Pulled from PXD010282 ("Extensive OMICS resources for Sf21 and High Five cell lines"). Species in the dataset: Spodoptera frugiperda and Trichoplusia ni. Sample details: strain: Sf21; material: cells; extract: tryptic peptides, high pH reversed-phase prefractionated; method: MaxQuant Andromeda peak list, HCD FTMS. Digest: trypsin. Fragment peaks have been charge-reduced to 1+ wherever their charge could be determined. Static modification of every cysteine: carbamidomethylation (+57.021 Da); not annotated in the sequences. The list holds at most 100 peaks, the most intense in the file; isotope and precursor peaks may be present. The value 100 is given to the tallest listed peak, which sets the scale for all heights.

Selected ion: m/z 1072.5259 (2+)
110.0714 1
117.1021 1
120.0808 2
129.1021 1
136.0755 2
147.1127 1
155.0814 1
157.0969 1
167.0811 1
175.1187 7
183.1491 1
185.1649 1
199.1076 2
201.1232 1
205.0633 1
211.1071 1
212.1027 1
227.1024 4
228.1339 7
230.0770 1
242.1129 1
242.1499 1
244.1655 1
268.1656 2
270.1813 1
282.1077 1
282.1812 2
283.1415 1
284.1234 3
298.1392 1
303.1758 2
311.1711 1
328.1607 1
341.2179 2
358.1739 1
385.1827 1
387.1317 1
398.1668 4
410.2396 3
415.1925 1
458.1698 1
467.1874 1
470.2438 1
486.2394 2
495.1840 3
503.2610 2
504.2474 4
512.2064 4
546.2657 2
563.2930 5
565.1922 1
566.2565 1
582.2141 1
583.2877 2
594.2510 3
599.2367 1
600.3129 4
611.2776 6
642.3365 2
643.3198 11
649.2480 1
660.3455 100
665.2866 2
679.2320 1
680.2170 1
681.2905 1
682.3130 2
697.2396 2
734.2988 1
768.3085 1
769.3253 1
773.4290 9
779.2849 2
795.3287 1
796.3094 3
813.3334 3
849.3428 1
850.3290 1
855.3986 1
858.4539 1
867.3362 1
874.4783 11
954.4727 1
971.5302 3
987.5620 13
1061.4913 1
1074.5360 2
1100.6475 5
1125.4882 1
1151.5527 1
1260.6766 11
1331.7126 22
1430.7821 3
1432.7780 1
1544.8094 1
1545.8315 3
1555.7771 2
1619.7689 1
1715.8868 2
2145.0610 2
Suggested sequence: DSPEGNNVACILTLPPYQR
Estimated probability: 99%
Modifications: only the fixed ones | Calculated mass: 2143.0368 Da | Precursor mass error: +0.2 ppm | Matched intensity: 71% | Bond coverage: 12 of 18 | Neutral mass: 2143.037 Da | Order not fixed by the main ion series: D1-E4, G5-N7, P16-Y17
Annotation: [(175.1187, "y(1)"), (303.1758, "y(2)"), (563.2930, "y(4)"), (660.3455, "y(5)"), (773.4290, "y(6)"), (874.4783, "y(7)"), (987.5620, "y(8)"), (1100.6475, "y(9)"), (1260.6766, "y(10)"), (1331.7126, "y(11)"), (1430.7821, "y(12)"), (1715.8868, "y(15)"), (858.4539, "y(15) 2+"), (813.3334, "b(8)"), (546.2657, "y(4)-NH3"), (643.3198, "y(5)-NH3"), (282.1077, "b(3)-H2O"), (582.2141, "b(6)-H2O"), (697.2396, "b(7)-NH3"), (795.3287, "b(8)-H2O"), (796.3094, "b(8)-NH3"), (199.1076, "internal-PE-CO"), (227.1024, "internal-PE"), (284.1234, "internal-PEG"), (328.1607, "internal-NNV"), (358.1739, "internal-PPY"), (385.1827, "internal-GNNV"), (398.1668, "internal-PEGN"), (486.2394, "internal-PPYQ"), (512.2064, "internal-PEGNN"), (611.2776, "internal-PEGNNV"), (136.0755, "immonium Y")]